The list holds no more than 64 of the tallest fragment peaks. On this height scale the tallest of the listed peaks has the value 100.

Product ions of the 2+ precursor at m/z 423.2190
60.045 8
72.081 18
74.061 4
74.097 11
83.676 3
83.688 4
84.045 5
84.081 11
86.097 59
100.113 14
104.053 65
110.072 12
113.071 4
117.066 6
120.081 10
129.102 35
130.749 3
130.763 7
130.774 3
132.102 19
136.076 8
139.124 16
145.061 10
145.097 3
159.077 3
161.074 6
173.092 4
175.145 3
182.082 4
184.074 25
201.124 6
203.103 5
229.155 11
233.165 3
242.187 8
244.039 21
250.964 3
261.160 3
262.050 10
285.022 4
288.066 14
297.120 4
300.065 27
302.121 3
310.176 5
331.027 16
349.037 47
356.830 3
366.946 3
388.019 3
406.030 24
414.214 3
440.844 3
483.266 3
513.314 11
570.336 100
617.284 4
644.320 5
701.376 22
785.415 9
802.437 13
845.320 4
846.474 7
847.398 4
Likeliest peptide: SGMGGRAPL
Est. probability: 0.99
Mods: none
Chemical formula: C34H60N12O11S
Calculated monoisotopic mass: 844.4225 Da
Explained intensity: 40%
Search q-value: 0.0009
Neutral mass: 844.423 Da
Residues whose order the peaks leave open: S1-G2, G5-A7
Assignments:
60.045 8 a1
72.081 18 ?
74.061 4 ?
74.097 11 ?
83.676 3 ?
83.688 4 ?
84.045 5 ?
84.081 11 ?
86.097 59 imm. L/I
100.113 14 ?
104.053 65 imm. M
110.072 12 ?
113.071 4 ?
117.066 6 a2
120.081 10 ?
129.102 35 ?
130.749 3 ?
130.763 7 ?
130.774 3 ?
132.102 19 y1
136.076 8 ?
139.124 16 ?
145.061 10 b2
145.097 3 ?
159.077 3 ?
161.074 6 ?
173.092 4 ?
175.145 3 ?
182.082 4 ?
184.074 25 ?
201.124 6 ?
203.103 5 ?
229.155 11 y2
233.165 3 ?
242.187 8 ?
244.039 21 ?
250.964 3 ?
261.160 3 ?
262.050 10 ?
285.022 4 ?
288.066 14 ?
297.120 4 ?
300.065 27 ?
302.121 3 ?
310.176 5 ?
331.027 16 ?
349.037 47 ?
356.830 3 ?
366.946 3 ?
388.019 3 ?
406.030 24 ?
414.214 3 prec-H2O++
440.844 3 ?
483.266 3 ?
513.314 11 y5
570.336 100 y6
617.284 4 b7
644.320 5 ?
701.376 22 y7
785.415 9 ?
802.437 13 ?
845.320 4 ?
846.474 7 ?
847.398 4 ?

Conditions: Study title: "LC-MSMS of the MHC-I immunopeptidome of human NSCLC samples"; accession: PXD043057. The material is from Homo sapiens. Conditions of this sample: material: lung tumor tissue; clinical group: non-small cell lung carcinoma; extract: MHC class I immunoprecipitation (W6/32), eluted peptides. These are peptides measured without any protease digest. The instrument in this experiment was orbitrap.